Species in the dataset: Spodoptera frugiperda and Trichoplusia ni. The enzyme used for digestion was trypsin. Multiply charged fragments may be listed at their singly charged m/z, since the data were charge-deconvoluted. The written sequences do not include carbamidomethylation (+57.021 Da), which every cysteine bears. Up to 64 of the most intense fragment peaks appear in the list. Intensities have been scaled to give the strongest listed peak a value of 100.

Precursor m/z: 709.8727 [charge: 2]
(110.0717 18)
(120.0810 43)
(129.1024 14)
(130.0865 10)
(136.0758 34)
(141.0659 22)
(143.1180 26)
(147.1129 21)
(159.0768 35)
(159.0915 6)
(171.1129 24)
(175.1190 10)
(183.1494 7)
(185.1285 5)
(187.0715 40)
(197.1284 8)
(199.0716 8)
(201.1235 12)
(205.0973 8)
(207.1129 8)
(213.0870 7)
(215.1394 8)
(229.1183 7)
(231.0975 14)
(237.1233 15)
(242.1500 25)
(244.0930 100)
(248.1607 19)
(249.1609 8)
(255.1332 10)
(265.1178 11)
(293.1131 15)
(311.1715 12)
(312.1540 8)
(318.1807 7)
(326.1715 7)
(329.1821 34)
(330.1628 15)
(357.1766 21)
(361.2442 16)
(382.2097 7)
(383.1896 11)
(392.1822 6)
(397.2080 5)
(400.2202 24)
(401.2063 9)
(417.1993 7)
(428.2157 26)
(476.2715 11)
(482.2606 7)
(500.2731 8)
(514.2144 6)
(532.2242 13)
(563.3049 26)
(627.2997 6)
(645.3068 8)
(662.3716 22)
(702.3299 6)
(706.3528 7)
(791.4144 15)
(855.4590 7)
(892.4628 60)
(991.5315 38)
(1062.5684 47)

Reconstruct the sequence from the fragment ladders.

Neutral precursor mass: 1417.731 Da, from m/z 709.8727 at charge 2+.

y series, read from the C-terminus, starting from water plus a proton (19.018):
y1 147.1129: +128.0951 = K
y2 248.1607: +101.0478 = T
y3 361.2442: +113.0835 = L/I
y4 476.2715: +115.0273 = D
y5 563.3049: +87.0334 = S
y6 662.3716: +99.0667 = V
y7 791.4144: +129.0428 = E
y8 892.4628: +101.0484 = T
y9 991.5315: +99.0687 = V
y10 1062.5684: +71.0369 = A
Whole peptide (MH+) minus the last y ion: 356.17 = residues not identified by this step

Reading the b ions from the N-terminus, with a proton (1.007) as the start:
b ion 187.0715: +186.0642 = a gap that fits W, or A + D, or E + G (order open)
b ion 244.0930: +57.0215 = G
b ion 357.1766: +113.0836 = L/I
b ion 428.2157: +71.0391 = A

The steps fix <gap 186.0642>GLAVTEVSDLTK, where a mass stands for residues that they leave open. Each L may be isoleucine.

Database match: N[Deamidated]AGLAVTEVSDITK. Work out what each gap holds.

N[Deamidated]A weighs 186.064, for the gap of 186.0642.
Peptide mass: 1417.730 Da (calculated).

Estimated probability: 0.98
Interpreted peaks: b3 (244.0930), y8 (892.4628), y10 (1062.5684), b2 (187.0715), y9 (991.5315), a2 (159.0768), a4 (329.1821), y5 (563.3049), b5 (428.2157), internal-GL-CO (143.1180), internal-AGL (242.1500), a5 (400.2202), internal-GL (171.1129), y6 (662.3716), b4 (357.1766), y1 (147.1129), y2 (248.1607), y3 (361.2442), y7 (791.4144), y1-H2O (129.1024), internal-TE (231.0975), internal-VT (201.1235), y4 (476.2715), y1-NH3 (130.0865), internal-AVTE (401.2063), internal-IT-H2O (197.1284), internal-IT (215.1394), internal-EV (229.1183), internal-TE-H2O (213.0870), internal-TEVS (417.1993), internal-LA (185.1285)